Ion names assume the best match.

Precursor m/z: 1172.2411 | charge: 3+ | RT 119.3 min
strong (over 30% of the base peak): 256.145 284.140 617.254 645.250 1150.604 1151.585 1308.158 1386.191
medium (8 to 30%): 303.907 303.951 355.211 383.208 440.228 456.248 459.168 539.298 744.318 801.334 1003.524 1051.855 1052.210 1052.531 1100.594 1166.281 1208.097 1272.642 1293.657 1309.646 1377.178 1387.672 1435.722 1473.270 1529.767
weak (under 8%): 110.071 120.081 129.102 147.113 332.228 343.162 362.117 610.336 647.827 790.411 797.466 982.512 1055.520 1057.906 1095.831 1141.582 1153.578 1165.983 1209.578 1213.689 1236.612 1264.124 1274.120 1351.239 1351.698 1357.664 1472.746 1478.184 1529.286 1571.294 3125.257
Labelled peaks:
110.071 imm H
120.081 imm F
129.102 y1-H2O
147.113 y1
256.145 int(PW-CO)
284.140 int(PW)
332.228 y3
362.117 b3
383.208 int(PWV)
440.228 int(PWVG)
459.168 b4
539.298 int(PWVGV)
610.336 int(PWVGVA)
617.254 a5
645.250 b5
744.318 b6
801.334 b7
1052.531 y19²⁺
1141.582 y21-H2O²⁺
1150.604 y21²⁺
1208.097 y22²⁺
1236.612 y10
1264.124 y23-NH3²⁺
1272.642 y23²⁺
1293.657 y11
1308.158 y24²⁺
1357.664 y25²⁺
1377.178 y26-H2O²⁺
1386.191 y26²⁺
1435.722 y27²⁺
Call: C[Pyro-carbamidomethyl]FAPWVGVAEDPVTGSTHTLLGPYWSEELGKK, probability 0.40
Precursor neutral mass: 3513.701 Da

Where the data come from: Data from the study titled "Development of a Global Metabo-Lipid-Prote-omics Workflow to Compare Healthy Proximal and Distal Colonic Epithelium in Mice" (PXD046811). Organism: Mus musculus. Peptides were generated by digestion with trypsin. These are HCD spectra acquired on Q Exactive HF-X.